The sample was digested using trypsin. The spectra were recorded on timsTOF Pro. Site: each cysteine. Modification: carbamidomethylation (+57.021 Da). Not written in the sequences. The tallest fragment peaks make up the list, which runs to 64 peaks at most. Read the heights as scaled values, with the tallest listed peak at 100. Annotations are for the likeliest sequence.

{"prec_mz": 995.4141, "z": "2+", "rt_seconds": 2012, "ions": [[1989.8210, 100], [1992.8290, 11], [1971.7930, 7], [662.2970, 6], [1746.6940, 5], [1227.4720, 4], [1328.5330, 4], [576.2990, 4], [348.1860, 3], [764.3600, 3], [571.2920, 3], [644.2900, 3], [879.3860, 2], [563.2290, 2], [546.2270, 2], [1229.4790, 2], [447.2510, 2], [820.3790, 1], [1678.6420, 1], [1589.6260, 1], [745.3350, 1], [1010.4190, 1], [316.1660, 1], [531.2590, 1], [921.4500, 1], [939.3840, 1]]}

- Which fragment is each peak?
  1989.8210 is precursor, 662.2970 is b6, 1227.4720 is y11, 1328.5330 is y12, 576.2990 is y5, 348.1860 is y3, 764.3600 is y7, 644.2900 is b6-H2O, 879.3860 is y8, 563.2290 is b5, 447.2510 is y4, 820.3790 is b8, 745.3350 is b7-H2O, 1010.4190 is y9, 316.1660 is b3

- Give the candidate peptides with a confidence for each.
  LMASCVTGCMDGMEVNSK
Confidence: 99%

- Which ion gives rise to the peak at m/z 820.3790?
  At m/z 820.3790 the ion is b8, which denotes the first 8 residues (LMASCVTG), charge 1+.